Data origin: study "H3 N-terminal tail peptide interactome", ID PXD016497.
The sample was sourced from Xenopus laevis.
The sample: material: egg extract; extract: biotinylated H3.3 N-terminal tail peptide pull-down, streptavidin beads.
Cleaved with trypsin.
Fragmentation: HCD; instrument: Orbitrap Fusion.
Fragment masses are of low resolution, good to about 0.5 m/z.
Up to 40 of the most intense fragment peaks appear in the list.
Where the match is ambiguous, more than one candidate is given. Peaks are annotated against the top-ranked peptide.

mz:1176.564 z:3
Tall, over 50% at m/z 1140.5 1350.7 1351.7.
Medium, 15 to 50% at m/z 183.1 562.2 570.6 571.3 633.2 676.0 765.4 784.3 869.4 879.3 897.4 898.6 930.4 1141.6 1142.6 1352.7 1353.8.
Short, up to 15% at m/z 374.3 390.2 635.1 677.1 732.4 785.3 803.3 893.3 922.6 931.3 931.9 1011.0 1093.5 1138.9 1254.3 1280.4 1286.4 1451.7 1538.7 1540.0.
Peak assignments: [(374.3, "y3"), (676.0, "y12^2+"), (765.4, "b13^2+"), (784.3, "b7"), (869.4, "a8"), (879.3, "b8-H2O"), (897.4, "b8"), (898.6, "b8 13C"), (930.4, "y8"), (931.3, "y8 13C"), (1140.5, "y10"), (1141.6, "y10 13C"), (1350.7, "y12"), (1351.7, "y12 13C"), (1451.7, "y13"), (1538.7, "y14")]
Rank 1: MTAIHETLPYENEMEAESTPLPIQQNSVQAR (prob. 90%)
Calculated monoisotopic mass: 3526.6708 Da
Backbone bonds with an ion: 9 of 30
Order not shown by the fragments: M1-T7, P9-E13, M14-E17, P20-L21, P22-I23, Q24-V28, Q29-R31